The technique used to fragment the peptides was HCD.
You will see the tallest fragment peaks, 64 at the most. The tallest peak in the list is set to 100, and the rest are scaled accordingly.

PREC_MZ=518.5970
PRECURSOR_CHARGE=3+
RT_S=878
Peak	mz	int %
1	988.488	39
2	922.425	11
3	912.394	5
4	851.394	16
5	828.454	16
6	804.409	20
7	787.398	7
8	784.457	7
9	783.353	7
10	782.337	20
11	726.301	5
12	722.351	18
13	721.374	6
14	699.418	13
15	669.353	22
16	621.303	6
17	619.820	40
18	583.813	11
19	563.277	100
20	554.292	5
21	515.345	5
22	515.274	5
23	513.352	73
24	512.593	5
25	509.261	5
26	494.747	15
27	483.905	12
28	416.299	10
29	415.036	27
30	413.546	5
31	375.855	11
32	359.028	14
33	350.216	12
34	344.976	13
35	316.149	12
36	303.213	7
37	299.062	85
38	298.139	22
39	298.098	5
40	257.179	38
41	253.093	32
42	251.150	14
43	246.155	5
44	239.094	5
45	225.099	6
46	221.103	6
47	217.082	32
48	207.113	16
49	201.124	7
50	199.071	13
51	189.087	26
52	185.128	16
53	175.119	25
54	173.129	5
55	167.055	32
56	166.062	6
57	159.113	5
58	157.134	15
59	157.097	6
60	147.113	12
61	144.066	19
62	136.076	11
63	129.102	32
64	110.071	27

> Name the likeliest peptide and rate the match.
DTVIHC(cam)EGEPIKR (prob. 0.99)

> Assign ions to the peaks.
110.07 imm H, 173.13 internal TV-CO, 175.12 y1, 189.09 a2, 199.07 b2-H2O, 201.12 internal TV, 217.08 b2, 251.15 internal IH, 257.18 y4 2+, 298.10 internal HC(cam), 298.14 b3-H2O, 303.21 y2, 316.15 b3, 350.22 y6 2+, 413.55 y10 3+, 416.30 y3, 494.75 y8 2+, 512.59 p-H2O 3+, 513.35 y4, 563.28 y9 2+, 619.82 y10 2+, 669.35 y11 2+, 699.42 y6, 828.45 y7, 912.39 b8, 988.49 y8